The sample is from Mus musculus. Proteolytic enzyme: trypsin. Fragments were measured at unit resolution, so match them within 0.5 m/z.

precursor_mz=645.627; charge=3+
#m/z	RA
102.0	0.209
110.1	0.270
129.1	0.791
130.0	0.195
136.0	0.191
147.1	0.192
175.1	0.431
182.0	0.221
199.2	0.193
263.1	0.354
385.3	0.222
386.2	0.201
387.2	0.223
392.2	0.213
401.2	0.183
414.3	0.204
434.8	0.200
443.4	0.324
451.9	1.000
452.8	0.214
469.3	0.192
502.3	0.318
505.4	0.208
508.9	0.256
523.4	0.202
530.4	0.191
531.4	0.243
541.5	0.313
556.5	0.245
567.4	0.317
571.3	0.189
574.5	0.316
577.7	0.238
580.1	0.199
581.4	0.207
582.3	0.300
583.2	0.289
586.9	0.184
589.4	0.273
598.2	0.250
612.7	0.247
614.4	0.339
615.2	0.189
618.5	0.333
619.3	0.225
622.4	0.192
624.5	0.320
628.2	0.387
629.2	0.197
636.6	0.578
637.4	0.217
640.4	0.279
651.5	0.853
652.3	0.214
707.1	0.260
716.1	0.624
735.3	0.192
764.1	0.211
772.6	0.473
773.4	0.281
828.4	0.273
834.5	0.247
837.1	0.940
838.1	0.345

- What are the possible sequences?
  1. DM(ox)ELEHFDERDKAQR [99%]

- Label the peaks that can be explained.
  110.1 immonium H, 175.1 y1+, 263.1 b2+, 392.2 b3+, 451.9 y7++, 502.3 y4+, 651.5 y10++, 716.1 y11++, 772.6 y12++, 837.1 y13++

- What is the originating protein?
  Serine/threonine-protein kinase DCLK1 (Dclk1, Q9JLM8), residues 6 to 20.

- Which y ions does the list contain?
  y1, y4, y7, y10, y11, y12 and y13.

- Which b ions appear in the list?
  b2 and b3.